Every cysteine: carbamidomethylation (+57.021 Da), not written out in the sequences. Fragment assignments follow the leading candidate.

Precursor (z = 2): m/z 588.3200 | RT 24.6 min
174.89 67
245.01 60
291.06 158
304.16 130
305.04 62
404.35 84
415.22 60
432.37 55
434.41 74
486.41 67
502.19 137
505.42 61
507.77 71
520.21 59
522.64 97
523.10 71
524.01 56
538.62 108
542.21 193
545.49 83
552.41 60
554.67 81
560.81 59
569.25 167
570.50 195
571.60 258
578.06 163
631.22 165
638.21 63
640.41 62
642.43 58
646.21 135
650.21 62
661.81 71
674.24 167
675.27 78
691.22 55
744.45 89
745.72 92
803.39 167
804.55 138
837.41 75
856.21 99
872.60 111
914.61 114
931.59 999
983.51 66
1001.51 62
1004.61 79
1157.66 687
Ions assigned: 245.01 b2, 304.16 y2, 415.22 y3-NH3, 432.37 y3, 502.19 b4, 523.10 y8(2+), 545.49 y4, 631.22 b5, 674.24 y5, 675.27 y5 M+1, 744.45 b6, 803.39 y6, 872.60 b7, 914.61 y7-NH3, 931.59 y7, 983.51 b8-H2O, 1001.51 b8
Putative IDs:
1. MLKEEIKER | very high, 99%
Mods: none
Chemical formula: C50H90N14O16S
Monoisotopic mass: 1174.6380 Da
Cleavages seen: 8 of 8
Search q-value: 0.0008
From protein: CO-methylating acetyl-CoA synthase (cdhC, A0A975BGZ4)
Protein positions: 681-689
Taxon: Desulfonema magnum

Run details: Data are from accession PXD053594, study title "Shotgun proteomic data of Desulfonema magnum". The sample derives from Desulfonema magnum str. Montpellier. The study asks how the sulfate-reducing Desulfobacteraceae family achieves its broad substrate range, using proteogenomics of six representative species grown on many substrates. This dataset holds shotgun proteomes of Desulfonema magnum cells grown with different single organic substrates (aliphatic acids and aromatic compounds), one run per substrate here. Recorded for this sample: material: cells; medium: butyrate; extract: whole-cell lysate, in-solution tryptic digest (shotgun). Cleavage enzyme: trypsin. These spectra were measured on Bruker Daltonics amaZon series. Expect fragment mass errors of up to 0.5 m/z.